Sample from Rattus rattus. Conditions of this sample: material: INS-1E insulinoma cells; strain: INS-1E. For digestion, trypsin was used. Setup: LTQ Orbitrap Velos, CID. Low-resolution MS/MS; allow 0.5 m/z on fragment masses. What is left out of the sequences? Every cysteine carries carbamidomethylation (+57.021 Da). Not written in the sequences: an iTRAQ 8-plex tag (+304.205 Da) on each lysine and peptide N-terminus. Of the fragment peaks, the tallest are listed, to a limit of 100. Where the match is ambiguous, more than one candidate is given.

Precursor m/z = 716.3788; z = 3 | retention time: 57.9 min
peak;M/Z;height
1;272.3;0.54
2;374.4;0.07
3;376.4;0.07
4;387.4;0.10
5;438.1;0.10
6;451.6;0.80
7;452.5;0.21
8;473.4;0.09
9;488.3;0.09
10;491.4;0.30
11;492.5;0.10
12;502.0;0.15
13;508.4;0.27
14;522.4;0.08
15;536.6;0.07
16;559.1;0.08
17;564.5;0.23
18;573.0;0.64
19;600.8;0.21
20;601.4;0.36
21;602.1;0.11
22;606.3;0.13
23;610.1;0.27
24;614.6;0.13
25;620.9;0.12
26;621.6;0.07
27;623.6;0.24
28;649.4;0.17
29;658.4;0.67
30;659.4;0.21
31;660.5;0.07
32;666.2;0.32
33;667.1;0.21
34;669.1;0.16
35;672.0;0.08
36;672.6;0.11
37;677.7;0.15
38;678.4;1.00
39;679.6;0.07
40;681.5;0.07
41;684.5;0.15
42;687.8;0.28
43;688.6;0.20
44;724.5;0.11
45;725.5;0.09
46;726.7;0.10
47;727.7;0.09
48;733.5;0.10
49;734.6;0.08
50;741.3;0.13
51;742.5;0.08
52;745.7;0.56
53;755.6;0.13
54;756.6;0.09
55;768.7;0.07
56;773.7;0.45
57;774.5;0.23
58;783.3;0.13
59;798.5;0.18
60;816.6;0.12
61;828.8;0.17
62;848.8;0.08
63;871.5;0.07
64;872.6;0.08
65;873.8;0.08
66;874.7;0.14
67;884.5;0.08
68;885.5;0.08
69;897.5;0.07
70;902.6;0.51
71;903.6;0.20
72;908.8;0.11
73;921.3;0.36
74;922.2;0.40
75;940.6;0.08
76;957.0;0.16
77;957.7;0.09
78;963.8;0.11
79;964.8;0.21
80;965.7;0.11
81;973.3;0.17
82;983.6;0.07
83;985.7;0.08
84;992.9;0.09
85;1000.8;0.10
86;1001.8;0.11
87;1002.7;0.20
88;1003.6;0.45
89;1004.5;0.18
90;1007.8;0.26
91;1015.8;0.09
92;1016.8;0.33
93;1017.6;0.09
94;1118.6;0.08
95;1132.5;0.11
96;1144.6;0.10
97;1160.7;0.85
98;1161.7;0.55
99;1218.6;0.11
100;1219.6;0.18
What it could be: {"RQLAELETEDGLRESP": 0.99}
Mods: only the fixed ones
Formula: C83[13C]7H151N26[15N]O33
Monoisotopic mass: 2146.1173 Da
Matched intensity: 39%
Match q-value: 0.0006
Source protein: Myotubularin-related protein 9 (Mtmr9, A6K6G4)
Precursor neutral mass: 2146.115 Da
Stretches of unproven order: R1-L6, T8-D10
Peak identities: b4 2+ or y7 2+ (387.4); y8 2+ or b5 2+ (451.6); y4 (488.3); b6 2+ (508.4); b7 2+ (573.0); y5 (601.4); y11 2+ or b8 2+ (623.6); y6 (658.4); y6 isotope (659.4); b15 3+ (678.4); b3-H2O (684.5); b10 2+ (745.7); b4-H2O or y7-H2O (755.6); b4 or y7 (773.7); y8 or b5 (902.6); b13 2+ (908.8); b14 2+ (973.3); y9 (1003.6); y9 isotope (1004.5); b6 (1015.8); b15 2+ (1016.8); y10 (1132.5); b7 (1144.6)